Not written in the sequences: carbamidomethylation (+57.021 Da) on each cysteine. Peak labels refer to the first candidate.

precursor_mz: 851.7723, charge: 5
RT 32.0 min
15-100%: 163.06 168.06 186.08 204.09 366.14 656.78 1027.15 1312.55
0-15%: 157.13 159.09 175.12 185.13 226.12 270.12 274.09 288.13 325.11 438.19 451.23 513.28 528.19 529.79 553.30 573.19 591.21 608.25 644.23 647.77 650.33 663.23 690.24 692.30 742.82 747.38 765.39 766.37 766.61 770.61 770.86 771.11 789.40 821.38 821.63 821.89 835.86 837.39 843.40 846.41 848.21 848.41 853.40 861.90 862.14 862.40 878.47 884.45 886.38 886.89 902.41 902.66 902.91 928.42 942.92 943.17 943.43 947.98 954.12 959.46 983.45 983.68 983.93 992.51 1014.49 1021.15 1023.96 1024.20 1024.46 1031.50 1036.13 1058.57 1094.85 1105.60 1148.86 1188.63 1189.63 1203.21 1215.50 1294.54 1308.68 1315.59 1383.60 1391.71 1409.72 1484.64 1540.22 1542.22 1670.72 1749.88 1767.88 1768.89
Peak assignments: 513.28 [y5]; 650.33 [y6]; 928.42 [y8]; 1215.50 [y11]; 608.25 [y11^2+]; 1312.55 [y12]; 656.78 [y12^2+]; 438.19 [y12^3+]; 1383.60 [y13]; 692.30 [y13^2+]; 1484.64 [y14]; 742.82 [y14^2+]; 1670.72 [y15]; 835.86 [y15^2+]; 886.38 [y16^2+]; 942.92 [y17^2+]; 451.23 [b4]; 226.12 [b4^2+]; 765.39 [b8]; 878.47 [b9]; 992.51 [b10]; 1105.60 [b11]; 553.30 [b11^2+]; 1294.54 [y12-18]; 647.77 [y12-18^2+]; 1188.63 [b12-18]; 1189.63 [b12-17]; 168.06 [ox HexNAc-2H2O]; 186.08 [ox HexNAc-H2O]; 204.09 [ox HexNAc]; 366.14 [ox HexHexNAc]; 528.19 [ox Hex2HexNAc]; 770.61 [Y1^4+]; 821.38 [Y2^4+]; 861.90 [Y3^4+]; 902.41 [Y4^4+]; 959.46 [Y0^3+]; 1027.15 [Y1^3+]; 1094.85 [Y2^3+]; 1148.86 [Y3^3+]; 1540.22 [Y1^2+]; 270.12 [int TW-18]; 288.13 [int TW]; 663.23 [int PGDDYD]; 159.09 [imm(W)]; 770.86 [Y1^4+ 13C]; 771.11 [Y1^4+ 13C2]; 821.63 [Y2^4+ 13C]; 821.89 [Y2^4+ 13C2]; 862.14 [Y3^4+ 13C]; 862.40 [Y3^4+ 13C2]; 902.66 [Y4^4+ 13C]; 902.91 [Y4^4+ 13C2]
Match: AEIHGGSLIN(HexNAc2Hex6)LTWTAPGDDYDHGTAHK (confidence 0.90)
Calculated monoisotopic mass: 4253.8282 Da
Precursor mass error: -0.7 ppm
Explained intensity: 71%
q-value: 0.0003
Order not shown by the fragments: A1-H4, G5-L8, G17-D19, Y20-D21, G23-K27

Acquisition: For digestion, trypsin was used. Fragmentation type: HCD.